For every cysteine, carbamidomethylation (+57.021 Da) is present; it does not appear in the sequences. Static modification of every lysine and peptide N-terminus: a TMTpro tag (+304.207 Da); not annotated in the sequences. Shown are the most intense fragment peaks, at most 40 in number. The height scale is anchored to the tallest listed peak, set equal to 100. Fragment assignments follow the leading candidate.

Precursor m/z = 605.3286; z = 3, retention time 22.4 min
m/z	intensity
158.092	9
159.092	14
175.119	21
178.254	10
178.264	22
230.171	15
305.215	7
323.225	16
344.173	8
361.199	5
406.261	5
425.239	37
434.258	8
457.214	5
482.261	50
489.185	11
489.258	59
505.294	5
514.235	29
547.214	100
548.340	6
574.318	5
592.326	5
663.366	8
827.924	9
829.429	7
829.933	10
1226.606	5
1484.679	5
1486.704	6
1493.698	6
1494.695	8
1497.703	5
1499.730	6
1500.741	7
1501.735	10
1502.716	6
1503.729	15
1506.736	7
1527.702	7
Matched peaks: 158.092 y1-NH3; 159.092 W immonium; 175.119 y1; 305.215 cleaved tag; 344.173 y2-NH3; 361.199 y2; 406.261 a1; 434.258 b1; 489.258 y3; 505.294 b2; 548.340 b5 2+; 574.318 b3-H2O; 592.326 b3; 663.366 b4
Possible identities:
* EASAKDDQWR (99%)
Error: +1.3 ppm; Bonds covered: 8 of 9; From protein: Myomesin-1 (Myom1, Q62234); Protein's organism: Mus musculus; Measured neutral mass: 1812.964 Da; Order not shown by the fragments: none

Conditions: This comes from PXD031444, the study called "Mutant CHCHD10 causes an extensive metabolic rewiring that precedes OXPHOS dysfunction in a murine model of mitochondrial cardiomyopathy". Sample source (organism): Mus musculus. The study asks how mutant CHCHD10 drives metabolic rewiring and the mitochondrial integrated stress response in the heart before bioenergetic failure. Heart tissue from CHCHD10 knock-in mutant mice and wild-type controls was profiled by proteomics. Proteins were digested with trypsin. Acquisition details: instrument Orbitrap Fusion Lumos, fragmentation HCD.